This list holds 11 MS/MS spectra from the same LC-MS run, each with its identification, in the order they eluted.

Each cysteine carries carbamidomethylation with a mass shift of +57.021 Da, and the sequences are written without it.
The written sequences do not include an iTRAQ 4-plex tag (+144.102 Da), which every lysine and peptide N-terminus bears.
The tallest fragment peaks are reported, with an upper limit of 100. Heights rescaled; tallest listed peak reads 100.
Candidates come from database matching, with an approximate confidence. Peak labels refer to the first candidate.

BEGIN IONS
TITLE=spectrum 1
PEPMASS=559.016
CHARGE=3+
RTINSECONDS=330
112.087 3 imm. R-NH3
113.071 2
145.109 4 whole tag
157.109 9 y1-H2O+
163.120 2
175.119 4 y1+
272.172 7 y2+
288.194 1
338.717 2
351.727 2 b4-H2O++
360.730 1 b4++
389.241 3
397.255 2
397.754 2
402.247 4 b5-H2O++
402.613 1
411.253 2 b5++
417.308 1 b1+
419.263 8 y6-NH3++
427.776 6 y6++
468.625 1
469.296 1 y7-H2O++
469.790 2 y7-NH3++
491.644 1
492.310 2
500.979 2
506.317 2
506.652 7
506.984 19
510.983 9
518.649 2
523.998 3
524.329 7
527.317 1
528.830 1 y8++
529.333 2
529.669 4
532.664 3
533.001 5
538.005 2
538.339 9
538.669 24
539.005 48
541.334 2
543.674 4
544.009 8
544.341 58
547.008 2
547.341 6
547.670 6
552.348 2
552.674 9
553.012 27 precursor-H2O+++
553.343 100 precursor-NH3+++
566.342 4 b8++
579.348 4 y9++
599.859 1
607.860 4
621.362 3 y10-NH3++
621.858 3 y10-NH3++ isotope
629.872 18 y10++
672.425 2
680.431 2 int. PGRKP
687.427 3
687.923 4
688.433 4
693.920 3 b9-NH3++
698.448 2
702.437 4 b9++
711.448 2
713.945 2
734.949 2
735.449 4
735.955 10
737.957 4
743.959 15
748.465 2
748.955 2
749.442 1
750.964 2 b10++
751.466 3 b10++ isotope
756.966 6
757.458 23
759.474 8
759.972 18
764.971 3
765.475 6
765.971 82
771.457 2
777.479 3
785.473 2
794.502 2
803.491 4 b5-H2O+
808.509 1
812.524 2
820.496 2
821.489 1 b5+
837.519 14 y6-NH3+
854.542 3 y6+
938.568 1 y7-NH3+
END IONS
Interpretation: KTTTTPGRKPR [almost certain]

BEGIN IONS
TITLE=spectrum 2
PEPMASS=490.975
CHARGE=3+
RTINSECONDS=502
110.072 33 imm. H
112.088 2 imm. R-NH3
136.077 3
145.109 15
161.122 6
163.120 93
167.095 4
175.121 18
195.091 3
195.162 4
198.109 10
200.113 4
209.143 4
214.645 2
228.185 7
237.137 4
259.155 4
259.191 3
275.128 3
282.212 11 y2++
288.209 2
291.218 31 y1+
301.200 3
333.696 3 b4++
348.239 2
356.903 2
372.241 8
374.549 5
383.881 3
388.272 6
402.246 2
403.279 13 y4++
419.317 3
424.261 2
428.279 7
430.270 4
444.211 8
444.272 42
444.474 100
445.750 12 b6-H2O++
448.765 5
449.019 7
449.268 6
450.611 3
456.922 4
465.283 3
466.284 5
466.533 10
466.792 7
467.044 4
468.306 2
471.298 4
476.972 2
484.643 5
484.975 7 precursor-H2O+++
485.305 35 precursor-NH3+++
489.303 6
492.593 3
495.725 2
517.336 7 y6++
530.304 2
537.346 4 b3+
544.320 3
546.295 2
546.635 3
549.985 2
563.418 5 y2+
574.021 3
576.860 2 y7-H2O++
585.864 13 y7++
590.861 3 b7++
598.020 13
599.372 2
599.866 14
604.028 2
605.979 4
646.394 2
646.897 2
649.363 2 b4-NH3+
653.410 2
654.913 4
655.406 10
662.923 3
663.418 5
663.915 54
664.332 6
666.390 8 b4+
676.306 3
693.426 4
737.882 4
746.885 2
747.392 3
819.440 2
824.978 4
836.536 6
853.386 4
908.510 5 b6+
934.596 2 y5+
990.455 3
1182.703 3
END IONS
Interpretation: RHVELEKK [almost certain]

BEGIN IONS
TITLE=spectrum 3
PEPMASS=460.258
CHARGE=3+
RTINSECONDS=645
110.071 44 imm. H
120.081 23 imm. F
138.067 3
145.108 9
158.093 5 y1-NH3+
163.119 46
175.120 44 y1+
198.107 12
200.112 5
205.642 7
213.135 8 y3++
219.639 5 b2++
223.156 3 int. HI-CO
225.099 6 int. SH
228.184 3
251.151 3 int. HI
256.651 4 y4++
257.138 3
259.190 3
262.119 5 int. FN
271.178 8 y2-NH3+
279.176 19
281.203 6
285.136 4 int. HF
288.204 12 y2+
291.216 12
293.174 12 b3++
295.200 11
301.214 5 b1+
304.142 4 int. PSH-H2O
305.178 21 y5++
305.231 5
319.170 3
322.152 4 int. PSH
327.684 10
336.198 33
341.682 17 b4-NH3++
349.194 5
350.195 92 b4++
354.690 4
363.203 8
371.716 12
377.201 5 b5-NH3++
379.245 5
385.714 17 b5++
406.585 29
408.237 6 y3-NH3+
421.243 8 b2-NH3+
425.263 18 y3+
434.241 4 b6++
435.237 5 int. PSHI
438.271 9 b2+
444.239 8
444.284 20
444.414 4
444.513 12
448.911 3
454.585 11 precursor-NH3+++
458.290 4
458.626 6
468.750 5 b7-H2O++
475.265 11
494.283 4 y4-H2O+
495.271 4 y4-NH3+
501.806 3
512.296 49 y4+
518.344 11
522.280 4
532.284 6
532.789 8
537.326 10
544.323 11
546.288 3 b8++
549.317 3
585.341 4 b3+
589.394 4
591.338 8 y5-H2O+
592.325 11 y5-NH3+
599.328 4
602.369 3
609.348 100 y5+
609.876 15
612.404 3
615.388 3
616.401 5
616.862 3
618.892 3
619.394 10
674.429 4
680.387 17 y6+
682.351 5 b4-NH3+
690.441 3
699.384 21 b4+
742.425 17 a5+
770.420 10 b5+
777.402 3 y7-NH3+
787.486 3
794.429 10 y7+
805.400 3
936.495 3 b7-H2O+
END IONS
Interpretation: RHFNAPSHIR [almost certain]

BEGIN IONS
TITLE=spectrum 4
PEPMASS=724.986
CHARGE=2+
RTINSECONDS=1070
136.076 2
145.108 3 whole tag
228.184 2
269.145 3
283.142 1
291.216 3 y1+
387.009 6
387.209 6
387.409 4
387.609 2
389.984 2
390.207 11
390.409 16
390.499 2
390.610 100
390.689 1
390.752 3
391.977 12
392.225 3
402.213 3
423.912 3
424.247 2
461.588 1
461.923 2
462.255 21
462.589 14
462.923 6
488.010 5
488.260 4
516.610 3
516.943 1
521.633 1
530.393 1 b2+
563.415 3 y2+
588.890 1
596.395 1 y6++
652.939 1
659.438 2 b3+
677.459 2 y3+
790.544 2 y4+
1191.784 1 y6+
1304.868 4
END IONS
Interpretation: IKELNKK [highly likely]

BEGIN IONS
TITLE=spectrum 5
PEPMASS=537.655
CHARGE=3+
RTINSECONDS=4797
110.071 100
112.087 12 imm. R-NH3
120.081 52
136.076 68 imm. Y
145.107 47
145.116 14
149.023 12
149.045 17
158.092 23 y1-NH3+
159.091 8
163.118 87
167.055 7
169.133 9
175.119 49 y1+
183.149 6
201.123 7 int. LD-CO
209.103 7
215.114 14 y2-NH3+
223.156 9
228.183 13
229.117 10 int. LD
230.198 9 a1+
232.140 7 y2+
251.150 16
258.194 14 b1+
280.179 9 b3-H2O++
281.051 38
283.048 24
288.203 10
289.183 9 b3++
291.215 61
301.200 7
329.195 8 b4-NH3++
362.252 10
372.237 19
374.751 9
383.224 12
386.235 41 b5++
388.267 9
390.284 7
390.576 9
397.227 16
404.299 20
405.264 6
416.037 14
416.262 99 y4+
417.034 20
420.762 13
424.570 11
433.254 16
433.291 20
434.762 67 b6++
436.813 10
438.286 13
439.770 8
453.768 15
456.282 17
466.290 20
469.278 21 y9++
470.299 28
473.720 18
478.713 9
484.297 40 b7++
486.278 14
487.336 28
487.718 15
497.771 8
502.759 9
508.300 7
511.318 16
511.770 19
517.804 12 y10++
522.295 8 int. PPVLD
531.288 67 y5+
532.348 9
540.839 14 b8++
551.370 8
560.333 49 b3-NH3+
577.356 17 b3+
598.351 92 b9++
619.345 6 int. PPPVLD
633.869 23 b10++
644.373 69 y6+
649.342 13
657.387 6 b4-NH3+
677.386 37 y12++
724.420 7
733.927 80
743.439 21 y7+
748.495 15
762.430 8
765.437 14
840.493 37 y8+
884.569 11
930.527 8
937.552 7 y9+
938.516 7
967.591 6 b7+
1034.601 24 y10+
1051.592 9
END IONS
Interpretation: LYRPPPVLDALGR [almost certain]

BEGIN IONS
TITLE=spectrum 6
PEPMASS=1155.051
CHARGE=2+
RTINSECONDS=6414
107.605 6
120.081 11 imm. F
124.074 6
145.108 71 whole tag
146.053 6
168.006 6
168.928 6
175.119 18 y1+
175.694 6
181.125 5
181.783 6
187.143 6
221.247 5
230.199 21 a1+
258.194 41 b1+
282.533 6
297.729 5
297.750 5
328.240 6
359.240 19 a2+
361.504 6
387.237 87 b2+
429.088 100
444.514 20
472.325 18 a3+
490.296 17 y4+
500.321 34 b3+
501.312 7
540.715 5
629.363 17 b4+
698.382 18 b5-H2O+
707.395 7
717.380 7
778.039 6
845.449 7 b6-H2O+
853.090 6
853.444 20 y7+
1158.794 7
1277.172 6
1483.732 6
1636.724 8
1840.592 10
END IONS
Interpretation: IEIESFYEGEDFSETLTR [highly likely]

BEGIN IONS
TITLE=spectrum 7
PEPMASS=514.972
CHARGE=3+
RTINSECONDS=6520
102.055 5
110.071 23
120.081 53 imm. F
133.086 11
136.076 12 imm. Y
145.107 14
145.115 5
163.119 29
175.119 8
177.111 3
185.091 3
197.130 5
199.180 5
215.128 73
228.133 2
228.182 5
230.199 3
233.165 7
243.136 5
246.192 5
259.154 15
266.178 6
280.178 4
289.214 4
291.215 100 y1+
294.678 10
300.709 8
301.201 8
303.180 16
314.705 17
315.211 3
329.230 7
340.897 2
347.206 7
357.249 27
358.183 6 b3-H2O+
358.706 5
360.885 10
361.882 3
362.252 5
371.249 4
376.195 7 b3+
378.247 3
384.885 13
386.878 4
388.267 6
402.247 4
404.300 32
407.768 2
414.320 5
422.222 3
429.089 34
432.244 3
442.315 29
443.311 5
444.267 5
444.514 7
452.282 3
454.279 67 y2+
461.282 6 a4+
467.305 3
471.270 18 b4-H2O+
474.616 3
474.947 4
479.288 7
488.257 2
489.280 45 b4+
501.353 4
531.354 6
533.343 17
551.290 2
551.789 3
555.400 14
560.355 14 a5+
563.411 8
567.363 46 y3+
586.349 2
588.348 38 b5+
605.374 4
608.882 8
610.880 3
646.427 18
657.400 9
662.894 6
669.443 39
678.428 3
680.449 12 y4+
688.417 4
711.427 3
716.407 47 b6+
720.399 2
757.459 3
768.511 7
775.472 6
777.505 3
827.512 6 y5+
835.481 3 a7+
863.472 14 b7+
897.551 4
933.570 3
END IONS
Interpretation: SGSLVQFLLYK [highly likely]

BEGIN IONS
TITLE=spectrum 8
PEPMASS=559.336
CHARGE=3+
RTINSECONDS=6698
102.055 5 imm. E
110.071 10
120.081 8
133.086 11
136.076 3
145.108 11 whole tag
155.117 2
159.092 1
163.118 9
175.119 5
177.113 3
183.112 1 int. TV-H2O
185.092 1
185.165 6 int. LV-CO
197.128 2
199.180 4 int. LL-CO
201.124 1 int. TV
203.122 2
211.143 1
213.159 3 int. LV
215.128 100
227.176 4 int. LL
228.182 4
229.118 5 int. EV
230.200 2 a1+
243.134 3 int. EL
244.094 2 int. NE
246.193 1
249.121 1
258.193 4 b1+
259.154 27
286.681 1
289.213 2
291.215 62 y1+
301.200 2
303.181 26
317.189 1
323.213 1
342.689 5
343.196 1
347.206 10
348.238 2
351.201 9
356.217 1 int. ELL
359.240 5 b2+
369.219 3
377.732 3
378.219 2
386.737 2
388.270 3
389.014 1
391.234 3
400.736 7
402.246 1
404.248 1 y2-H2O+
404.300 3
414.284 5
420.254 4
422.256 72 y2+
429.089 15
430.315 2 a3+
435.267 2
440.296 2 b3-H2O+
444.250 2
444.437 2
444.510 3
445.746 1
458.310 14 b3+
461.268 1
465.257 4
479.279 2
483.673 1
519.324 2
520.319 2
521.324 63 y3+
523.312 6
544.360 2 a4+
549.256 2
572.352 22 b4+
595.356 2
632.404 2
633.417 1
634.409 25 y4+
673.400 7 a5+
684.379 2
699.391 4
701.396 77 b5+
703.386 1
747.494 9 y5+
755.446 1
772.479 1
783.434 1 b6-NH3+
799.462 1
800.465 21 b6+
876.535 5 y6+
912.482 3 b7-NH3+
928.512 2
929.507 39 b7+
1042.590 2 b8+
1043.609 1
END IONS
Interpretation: ITVNEVELLVMK [almost certain]

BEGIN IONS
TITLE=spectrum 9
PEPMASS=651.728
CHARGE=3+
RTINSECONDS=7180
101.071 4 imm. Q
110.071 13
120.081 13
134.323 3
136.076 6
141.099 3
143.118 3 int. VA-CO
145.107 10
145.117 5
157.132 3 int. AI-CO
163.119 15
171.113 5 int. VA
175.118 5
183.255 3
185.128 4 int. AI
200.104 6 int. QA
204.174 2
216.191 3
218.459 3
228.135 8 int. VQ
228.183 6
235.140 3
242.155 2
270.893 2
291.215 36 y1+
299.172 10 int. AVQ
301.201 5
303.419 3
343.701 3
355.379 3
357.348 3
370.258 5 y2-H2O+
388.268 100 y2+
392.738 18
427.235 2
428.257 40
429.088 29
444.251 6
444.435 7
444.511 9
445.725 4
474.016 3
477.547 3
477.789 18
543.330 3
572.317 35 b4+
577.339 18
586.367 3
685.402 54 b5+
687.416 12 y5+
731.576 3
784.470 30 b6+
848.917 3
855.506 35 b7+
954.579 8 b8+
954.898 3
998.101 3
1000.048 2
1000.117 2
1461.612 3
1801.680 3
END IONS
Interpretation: INEAIVAVQAIIADPK [almost certain]

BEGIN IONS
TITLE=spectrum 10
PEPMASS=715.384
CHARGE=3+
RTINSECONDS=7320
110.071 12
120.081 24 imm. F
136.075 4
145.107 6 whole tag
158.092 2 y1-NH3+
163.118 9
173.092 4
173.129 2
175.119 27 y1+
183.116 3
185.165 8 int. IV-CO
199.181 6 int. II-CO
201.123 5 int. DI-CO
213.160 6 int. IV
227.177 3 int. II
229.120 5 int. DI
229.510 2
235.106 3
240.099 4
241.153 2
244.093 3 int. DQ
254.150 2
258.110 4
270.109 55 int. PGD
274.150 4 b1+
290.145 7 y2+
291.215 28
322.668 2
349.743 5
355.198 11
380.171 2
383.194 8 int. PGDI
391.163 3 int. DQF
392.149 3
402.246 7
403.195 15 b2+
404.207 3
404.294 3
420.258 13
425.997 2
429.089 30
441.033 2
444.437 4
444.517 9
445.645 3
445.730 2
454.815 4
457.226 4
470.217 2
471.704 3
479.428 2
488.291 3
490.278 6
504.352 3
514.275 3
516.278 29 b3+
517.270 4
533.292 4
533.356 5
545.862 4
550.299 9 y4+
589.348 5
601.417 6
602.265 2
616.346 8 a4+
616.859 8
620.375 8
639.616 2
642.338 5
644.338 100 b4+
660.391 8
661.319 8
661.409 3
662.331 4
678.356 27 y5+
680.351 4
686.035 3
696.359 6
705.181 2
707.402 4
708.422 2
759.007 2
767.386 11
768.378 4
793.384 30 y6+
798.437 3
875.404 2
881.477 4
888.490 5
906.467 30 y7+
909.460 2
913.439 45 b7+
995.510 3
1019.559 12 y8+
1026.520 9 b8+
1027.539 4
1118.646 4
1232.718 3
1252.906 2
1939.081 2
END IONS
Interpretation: EEIQPGDIVIIDQFIDR [almost certain]

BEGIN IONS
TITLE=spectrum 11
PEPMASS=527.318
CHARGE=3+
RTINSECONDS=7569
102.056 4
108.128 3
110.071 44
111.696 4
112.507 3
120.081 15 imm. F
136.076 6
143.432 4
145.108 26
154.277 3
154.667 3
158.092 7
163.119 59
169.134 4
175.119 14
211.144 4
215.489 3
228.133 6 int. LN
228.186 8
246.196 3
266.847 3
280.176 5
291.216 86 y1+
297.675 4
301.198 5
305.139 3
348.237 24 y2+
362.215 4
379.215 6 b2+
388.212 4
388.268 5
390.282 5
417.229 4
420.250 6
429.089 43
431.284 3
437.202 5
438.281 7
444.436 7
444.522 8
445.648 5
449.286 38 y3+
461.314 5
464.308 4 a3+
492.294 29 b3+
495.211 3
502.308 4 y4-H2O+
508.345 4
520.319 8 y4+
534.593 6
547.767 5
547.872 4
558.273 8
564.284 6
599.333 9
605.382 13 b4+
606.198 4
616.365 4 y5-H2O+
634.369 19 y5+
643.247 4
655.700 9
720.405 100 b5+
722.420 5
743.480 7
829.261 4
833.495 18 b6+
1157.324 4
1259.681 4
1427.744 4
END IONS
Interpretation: SFLLDLLNATGK [highly likely]

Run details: The origin of the sample is Homo sapiens. The sample: strain: HCT116; material: cells; health: colorectal cancer; itraq mix: metastatic clone (116, 117) vs non-metastatic parent clone (114, 115). Proteins were proteolysed with trypsin. Acquisition instrument: LTQ Orbitrap Velos.